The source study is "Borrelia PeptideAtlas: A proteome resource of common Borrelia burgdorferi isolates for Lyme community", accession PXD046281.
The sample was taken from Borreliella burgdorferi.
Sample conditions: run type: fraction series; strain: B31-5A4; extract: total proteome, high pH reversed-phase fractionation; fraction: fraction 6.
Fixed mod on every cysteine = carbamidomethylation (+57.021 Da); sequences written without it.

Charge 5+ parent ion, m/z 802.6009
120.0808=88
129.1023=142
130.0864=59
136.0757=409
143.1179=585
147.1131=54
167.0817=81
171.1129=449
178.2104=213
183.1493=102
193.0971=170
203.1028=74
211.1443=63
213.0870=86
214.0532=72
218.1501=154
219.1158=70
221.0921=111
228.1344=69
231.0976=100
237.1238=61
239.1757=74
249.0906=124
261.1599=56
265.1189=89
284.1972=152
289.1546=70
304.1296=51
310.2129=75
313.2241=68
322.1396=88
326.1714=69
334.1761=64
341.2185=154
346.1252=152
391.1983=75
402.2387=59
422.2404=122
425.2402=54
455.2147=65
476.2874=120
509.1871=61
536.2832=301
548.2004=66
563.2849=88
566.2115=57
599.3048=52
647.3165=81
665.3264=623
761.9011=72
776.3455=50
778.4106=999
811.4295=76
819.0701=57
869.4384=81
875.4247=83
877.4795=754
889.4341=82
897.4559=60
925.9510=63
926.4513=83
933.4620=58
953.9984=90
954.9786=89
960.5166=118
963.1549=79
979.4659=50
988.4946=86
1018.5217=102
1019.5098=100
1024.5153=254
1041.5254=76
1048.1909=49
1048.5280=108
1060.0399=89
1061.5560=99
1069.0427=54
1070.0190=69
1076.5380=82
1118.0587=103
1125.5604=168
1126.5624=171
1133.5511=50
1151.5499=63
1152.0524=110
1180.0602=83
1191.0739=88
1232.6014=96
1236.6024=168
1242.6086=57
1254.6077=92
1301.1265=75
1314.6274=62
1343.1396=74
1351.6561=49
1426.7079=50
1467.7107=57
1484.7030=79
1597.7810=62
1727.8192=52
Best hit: no confident match
Observed mass: 4007.968 Da